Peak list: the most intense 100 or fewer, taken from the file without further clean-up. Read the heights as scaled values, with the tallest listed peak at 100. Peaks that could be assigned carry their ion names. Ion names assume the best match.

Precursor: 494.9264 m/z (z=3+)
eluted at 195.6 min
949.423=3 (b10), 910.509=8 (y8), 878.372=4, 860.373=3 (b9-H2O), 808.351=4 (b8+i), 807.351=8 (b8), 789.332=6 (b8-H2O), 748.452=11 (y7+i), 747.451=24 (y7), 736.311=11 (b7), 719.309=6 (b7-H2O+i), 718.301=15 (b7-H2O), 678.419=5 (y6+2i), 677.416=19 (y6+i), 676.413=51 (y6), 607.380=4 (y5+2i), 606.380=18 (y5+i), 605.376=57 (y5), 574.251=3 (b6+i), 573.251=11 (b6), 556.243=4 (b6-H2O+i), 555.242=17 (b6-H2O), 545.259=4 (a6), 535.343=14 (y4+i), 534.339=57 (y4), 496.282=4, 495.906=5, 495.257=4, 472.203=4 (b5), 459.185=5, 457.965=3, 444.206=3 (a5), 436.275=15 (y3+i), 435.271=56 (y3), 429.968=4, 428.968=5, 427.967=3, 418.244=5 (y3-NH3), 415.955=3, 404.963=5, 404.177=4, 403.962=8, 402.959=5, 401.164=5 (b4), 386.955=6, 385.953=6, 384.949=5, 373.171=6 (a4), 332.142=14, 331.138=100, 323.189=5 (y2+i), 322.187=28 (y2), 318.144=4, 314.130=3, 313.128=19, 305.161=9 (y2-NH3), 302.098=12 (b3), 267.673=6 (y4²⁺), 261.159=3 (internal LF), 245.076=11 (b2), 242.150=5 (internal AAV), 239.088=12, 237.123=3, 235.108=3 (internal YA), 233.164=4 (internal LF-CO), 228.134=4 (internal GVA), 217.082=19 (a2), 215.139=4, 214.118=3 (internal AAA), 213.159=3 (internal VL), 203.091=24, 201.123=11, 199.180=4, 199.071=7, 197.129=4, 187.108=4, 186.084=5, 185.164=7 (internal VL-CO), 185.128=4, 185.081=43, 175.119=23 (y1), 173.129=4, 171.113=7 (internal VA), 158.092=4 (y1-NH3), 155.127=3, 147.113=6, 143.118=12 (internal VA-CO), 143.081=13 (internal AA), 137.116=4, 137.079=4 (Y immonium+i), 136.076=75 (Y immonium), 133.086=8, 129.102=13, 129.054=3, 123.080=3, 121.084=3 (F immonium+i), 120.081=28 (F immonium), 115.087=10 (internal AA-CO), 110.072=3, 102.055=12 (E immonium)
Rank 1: N[Deamidated]EGVATYAAAVLFR - 99%
Modified residues: deamidation on N1 | Elemental formula: C67H103N17O21 | Explained intensity: 66% | Backbone bonds with an ion: 12 of 13 | Protein match: Catenin beta-1 (CTNNB1, P35222) | Location: 648-661 | Protein's organism: Homo sapiens | Neutral mass: 1481.757 Da

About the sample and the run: The origin of the sample is Homo sapiens. Conditions of this sample: material: prostate tissue (FFPE radical prostatectomy); extract: whole cell protein extract, SAX fractionated; method: Super-SILAC spike-in reference, Q Exactive. The proteins were cleaved with trypsin. The spectra were recorded with HCD fragmentation.